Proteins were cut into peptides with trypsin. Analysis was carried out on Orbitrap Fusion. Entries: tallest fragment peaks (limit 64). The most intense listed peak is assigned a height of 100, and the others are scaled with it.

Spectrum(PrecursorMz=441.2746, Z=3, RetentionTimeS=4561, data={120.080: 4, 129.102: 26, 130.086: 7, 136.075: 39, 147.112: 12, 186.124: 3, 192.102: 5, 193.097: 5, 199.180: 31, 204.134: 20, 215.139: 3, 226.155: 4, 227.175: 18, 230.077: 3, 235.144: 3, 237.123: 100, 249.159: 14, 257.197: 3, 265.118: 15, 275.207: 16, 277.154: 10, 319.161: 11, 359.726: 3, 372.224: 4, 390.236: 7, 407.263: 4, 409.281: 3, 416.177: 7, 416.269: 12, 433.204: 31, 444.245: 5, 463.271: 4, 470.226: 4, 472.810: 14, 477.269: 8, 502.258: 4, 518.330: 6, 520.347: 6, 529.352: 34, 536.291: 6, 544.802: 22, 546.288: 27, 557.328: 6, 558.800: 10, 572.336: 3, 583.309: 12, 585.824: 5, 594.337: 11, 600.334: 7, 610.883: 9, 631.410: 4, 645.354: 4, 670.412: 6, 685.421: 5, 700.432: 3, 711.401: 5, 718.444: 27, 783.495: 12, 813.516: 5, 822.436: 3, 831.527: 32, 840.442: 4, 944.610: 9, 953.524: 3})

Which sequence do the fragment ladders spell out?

The precursor, m/z 441.2746 with charge state 3+, has neutral mass 1320.802 Da.

y series from the C-terminal end, starting value H2O + H+ (19.018):
y1 147.112: +128.094 = K
y2 275.207: +128.095 = K
y3 390.236: +115.029 = D
y4 518.330: +128.094 = K
y5 631.410: +113.080 = L/I
y6 718.444: +87.034 = S
y7 831.527: +113.083 = L/I
y8 944.610: +113.083 = L/I
Last y ion to whole peptide (MH+): 377.20 = a stretch that the mass alone does not identify

The steps fix <377.20>LLSLKDKK, where a mass stands for residues that they leave open. I and L are not distinguished.

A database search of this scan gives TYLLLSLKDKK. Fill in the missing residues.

Gap 377.20 -> TYL (377.195)
Peptide mass: 1320.802 Da (calculated).

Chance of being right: 0.99
Identified fragments: 147.112 [y1], 275.207 [y2], 390.236 [y3], 518.330 [y4], 631.410 [y5], 718.444 [y6], 359.726 [y6²⁺], 831.527 [y7], 416.269 [y7²⁺], 944.610 [y8], 472.810 [y8²⁺], 529.352 [y9²⁺], 610.883 [y10²⁺], 265.118 [b2], 129.102 [y1-H2O], 130.086 [y1-NH3], 257.197 [y2-H2O], 372.224 [y3-H2O], 700.432 [y6-H2O], 813.516 [y7-H2O], 407.263 [y7-H2O²⁺], 520.347 [y9-H2O²⁺], 237.123 [a2], 199.180 [int LL-CO], 227.175 [int LL], 249.159 [int YL-CO], 277.154 [int YL], 444.245 [int SLKD], 136.075 [imm(Y)]